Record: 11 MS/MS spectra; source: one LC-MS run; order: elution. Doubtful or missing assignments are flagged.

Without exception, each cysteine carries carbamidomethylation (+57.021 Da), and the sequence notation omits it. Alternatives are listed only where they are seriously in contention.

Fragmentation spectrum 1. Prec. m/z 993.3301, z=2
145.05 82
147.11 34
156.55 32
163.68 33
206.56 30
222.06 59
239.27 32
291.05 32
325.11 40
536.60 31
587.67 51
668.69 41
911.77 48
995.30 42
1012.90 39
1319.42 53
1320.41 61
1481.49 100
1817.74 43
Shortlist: no peptide assigned

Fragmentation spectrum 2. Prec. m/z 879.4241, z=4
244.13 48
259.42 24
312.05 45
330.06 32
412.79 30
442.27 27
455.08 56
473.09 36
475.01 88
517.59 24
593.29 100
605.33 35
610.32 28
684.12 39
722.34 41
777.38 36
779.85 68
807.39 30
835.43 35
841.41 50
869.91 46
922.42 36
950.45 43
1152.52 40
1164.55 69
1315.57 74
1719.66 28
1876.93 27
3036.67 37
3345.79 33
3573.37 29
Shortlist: unassigned

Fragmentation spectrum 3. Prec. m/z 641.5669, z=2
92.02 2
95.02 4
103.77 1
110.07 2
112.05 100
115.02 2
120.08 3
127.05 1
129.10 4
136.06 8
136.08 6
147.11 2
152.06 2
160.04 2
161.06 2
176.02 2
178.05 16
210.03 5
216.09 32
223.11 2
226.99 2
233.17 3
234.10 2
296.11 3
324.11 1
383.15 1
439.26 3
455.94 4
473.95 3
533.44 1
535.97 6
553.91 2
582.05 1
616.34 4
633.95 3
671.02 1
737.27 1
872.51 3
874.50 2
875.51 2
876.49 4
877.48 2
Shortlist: no peptide assigned

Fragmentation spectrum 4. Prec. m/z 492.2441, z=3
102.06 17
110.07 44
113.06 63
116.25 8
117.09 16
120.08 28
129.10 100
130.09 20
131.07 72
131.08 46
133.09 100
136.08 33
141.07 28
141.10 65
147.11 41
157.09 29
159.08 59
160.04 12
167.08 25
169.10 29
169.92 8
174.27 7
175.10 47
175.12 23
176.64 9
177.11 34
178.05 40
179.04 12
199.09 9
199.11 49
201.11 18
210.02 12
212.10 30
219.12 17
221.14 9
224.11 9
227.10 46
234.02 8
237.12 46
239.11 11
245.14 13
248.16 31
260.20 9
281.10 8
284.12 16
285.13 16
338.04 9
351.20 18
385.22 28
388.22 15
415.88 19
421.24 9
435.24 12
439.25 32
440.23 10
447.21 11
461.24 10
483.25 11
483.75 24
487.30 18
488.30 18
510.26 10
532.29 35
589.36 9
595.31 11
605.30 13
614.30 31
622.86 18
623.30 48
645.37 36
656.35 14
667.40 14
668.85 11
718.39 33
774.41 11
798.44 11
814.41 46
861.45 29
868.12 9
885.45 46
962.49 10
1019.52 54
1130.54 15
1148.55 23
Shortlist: no peptide assigned

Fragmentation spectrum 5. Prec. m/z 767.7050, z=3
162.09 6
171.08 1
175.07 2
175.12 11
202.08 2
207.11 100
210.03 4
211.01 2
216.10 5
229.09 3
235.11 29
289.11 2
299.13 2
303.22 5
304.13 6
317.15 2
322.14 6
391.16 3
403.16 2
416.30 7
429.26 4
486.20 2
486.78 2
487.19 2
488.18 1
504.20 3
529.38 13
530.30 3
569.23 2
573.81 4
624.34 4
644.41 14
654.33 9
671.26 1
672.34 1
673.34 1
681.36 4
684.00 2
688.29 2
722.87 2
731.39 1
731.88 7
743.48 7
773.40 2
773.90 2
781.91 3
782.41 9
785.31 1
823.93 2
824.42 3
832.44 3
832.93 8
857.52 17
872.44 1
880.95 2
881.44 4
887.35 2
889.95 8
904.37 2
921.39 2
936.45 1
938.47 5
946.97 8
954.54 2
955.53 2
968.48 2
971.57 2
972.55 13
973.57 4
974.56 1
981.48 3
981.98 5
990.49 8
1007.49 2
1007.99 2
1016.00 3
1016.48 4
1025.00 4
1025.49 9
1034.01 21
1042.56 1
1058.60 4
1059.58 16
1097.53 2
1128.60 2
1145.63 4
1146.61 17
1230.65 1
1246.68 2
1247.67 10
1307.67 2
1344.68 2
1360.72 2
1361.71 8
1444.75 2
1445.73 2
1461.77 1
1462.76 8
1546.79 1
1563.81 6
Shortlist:
1. SFSSNNTTTNTSSNNVDILKR as its M+1 isotope (fairly high, 90%)
Interpreted peaks: 175.07 SS internal; 175.12 y1; 202.08 SN internal; 207.11 a2; 216.10 NT internal; 229.09 NN internal; 235.11 b2; 289.11 SSN internal; 299.13 NTT-H2O internal; 303.22 y2; 304.13 b3-H2O; 317.15 NTT internal; 322.14 b3; 391.16 b4-H2O; 403.16 SSNN internal; 416.30 y3; 429.26 y7²⁺; 529.38 y4; 644.41 y5; 722.87 y13-NH3²⁺; 731.39 y13²⁺; 743.48 y6; 773.40 y14-NH3²⁺; 773.90 y14-NH3²⁺ M+1; 781.91 y14²⁺; 823.93 y15-NH3²⁺; 824.42 y15-NH3²⁺ M+1; 832.44 y15²⁺; 857.52 y7; 880.95 y16-NH3²⁺; 881.44 y16-NH3²⁺ M+1; 954.54 y8-NH3; 971.57 y8; 981.48 y18-NH3²⁺; 981.98 y18-NH3²⁺ M+1; 1025.00 y19-NH3²⁺; 1058.60 y9; 1128.60 y10-NH3; 1145.63 y10; 1246.68 y11; 1360.72 y12; 1444.75 y13-NH3; 1461.77 y13

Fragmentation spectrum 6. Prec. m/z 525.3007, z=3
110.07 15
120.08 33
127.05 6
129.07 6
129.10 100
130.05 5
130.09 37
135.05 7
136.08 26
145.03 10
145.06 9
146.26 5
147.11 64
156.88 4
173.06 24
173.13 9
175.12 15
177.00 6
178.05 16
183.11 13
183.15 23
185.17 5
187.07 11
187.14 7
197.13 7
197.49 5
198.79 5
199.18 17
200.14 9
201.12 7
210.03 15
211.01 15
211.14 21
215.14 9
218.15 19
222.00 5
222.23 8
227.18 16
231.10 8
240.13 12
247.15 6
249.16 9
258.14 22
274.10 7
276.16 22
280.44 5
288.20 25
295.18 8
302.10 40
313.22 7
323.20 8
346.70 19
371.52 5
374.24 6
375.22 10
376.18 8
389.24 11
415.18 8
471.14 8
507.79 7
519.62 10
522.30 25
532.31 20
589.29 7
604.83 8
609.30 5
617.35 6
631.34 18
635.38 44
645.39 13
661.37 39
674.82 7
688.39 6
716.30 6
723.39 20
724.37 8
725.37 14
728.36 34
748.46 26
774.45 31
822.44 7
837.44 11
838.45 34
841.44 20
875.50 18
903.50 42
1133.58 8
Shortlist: no peptide assigned

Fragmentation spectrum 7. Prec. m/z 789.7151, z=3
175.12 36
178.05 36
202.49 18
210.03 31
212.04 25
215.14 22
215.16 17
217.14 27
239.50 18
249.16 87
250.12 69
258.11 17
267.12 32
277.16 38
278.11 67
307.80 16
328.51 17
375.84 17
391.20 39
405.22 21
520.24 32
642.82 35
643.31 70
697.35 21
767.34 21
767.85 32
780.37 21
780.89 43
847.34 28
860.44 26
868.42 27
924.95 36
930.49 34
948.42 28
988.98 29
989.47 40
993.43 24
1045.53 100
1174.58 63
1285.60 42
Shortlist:
1. NYIEIGKEEGKLEQGGGTDDSK (low, 60%)
Interpreted peaks: 250.12 a2; 278.11 b2; 391.20 b3; 520.24 b4; 697.35 y20³⁺; 847.34 y9-NH3; 988.98 y19²⁺; 989.47 y19²⁺ M+1; 993.43 y10; 1045.53 y20²⁺

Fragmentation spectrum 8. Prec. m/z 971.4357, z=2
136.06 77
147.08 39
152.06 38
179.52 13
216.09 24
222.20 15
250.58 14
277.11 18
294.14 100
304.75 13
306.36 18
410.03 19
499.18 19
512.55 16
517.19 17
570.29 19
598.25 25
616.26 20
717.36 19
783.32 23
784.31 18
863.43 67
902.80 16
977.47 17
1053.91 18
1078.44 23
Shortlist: unassigned

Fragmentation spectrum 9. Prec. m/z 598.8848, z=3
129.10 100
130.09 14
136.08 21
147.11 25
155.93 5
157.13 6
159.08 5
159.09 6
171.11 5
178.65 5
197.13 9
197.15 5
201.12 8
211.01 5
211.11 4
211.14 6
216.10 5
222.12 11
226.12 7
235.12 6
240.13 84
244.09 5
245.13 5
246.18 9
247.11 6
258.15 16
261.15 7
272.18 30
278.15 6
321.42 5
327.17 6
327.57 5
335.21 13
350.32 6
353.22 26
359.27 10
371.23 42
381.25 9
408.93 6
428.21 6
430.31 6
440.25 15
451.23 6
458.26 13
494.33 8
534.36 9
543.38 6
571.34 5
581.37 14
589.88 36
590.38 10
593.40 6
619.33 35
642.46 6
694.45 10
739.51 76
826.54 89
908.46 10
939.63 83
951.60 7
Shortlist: no confident match

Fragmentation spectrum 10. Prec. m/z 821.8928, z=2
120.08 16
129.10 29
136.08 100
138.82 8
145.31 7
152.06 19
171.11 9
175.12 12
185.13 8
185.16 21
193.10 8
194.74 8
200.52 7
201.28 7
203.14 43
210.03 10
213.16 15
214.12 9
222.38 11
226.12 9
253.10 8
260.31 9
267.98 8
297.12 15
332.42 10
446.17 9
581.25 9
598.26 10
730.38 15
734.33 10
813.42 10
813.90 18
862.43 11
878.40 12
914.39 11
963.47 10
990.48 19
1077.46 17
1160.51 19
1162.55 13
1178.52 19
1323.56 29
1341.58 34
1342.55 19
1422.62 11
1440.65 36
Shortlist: unassigned

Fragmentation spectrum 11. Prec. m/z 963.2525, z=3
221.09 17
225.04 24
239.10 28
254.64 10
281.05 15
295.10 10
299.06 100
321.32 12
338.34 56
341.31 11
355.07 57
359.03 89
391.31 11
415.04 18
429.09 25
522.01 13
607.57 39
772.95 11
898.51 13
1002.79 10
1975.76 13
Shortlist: unknown

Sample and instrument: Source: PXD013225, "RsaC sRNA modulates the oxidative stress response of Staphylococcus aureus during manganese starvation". Sample origin: Staphylococcus aureus. Cytoplasmic protein extracts from cells grown 6 h, trypsin digestion, label-free spectral count nanoLC-MS/MS (TripleTOF 5600 or Q Exactive), in triplicate. Digestion: trypsin.